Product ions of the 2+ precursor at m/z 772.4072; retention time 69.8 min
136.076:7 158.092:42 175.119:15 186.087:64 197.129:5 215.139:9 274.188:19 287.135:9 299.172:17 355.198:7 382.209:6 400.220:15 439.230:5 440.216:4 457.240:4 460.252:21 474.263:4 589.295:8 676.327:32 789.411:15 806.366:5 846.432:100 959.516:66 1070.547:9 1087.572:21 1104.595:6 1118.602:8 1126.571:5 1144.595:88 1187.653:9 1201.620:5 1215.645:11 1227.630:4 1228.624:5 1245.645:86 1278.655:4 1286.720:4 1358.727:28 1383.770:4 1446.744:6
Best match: (cam)-GALTGQLGLSEGEVR, favoured, 70% / other, outside chance, 30%
What each peak is: 175.12: y1, 274.19: y2, 460.25: y4, 589.30: y5, 676.33: y6, 789.41: y7, 846.43: y8, 959.52: y9, 1087.57: y10, 1144.60: y11, 1245.65: y12, 1358.73: y13, 186.09: b2, 299.17: b3, 400.22: b4, 457.24: b5, 1070.55: y10-NH3, 1227.63: y12-H2O, 1228.62: y12-NH3, 382.21: b4-H2O, 439.23: b5-H2O, 158.09: a2, 197.13: LT-H2O internal, 215.14: LT internal, 287.14: TGQ internal

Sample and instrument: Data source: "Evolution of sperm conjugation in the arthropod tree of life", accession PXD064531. Recorded for this sample: organism: Cuerna striata; material: spermatostyles (pooled from several males); extract: SDS-PAGE gel slice, in-gel tryptic digest; fraction: gel slice 2. Proteins were digested with trypsin. Spectrometer: Orbitrap Fusion Lumos.